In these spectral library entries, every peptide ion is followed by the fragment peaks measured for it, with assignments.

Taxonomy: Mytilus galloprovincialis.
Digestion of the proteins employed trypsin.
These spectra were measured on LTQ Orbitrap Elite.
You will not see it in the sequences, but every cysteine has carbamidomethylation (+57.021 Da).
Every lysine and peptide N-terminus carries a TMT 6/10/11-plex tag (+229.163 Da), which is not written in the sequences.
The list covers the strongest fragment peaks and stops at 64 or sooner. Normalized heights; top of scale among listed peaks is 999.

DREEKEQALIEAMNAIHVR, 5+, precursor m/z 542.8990
```
102.055  78 = imm E
104.053  177 = imm M
110.071  170 = imm H
158.092  56 = y1-NH3
175.119  229 = y1
206.126  76 = y3++
209.139  98 = internal HV-CO
230.170  110 = intact tag
237.123  28
237.134  94 = internal HV
243.134  25 = internal IE
246.091  32 = internal MN
251.150  57 = b2++
251.247  86
253.254  92
255.249  57
255.261  92
257.161  29 = y2-NH3
257.255  84
257.268  47
259.262  55
261.269  66
262.670  30 = y4++
274.187  146 = y2
317.129  26 = internal AMN
322.187  29 = internal AIH
376.210  38
394.219  146 = y3-NH3
411.246  565 = y3
436.231  31 = internal NAIH
458.281  27
498.397  33
507.305  28 = y4-NH3
524.328  249 = y4
558.322  37
578.340  34 = y5-NH3
591.672  34
595.367  188 = y5
605.351  45
623.343  48 = b6++
671.414  28
687.372  44 = b7++
692.380  58 = y6-NH3
708.895  88
709.407  328 = y6
720.379  54
823.434  29 = y7-NH3
835.978  144 = b10++
840.455  60 = y7
886.499  25
1183.868  30
1356.718  87 = b7-NH3
1373.741  85 = b7
1416.781  85 = a8
1427.748  75 = b8-NH3
1444.776  523 = b8
1529.869  301 = a9
1557.861  629 = b9
1642.946  69 = a10
1670.942  114 = b10
1799.990  999 = b11
1815.062  25
1871.029  336 = b12
1933.921  31
```
Reliability: secure, 99%

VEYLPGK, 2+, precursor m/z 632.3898
```
136.076  26 = imm Y
173.149  55
175.156  21
186.153  58
188.159  46
229.118  30
229.167  28
230.170  852 = intact tag
249.160  15
251.247  752
253.242  613
253.254  644
255.248  734
255.261  464
257.255  546
259.261  477
259.274  478
265.118  61
291.248  14
293.113  55
293.242  15
300.119  13
300.155  13
301.244  229 = a1
302.156  13
304.162  17
328.254  13
329.238  228 = b1
343.210  14
347.238  14
349.231  25
351.311  37
372.223  38
374.224  25
376.275  161 = y1
430.286  124 = a2
433.296  88 = y2
457.278  15
458.281  675 = b2
473.329  17
529.347  33
530.349  999 = y3
551.331  15
555.355  16
557.351  21
593.350  261 = a3
601.298  19
605.323  27
620.352  19
621.344  605 = b3
643.434  139 = y4
706.433  127 = a4
734.428  268 = b4
745.437  60
749.460  51
751.454  65
806.497  45 = y5
935.537  64 = y6
1034.606  15
1088.621  12
1105.637  24
1106.643  90
1108.649  81
1263.768  154 = parent
```
Reliability: secure, 99%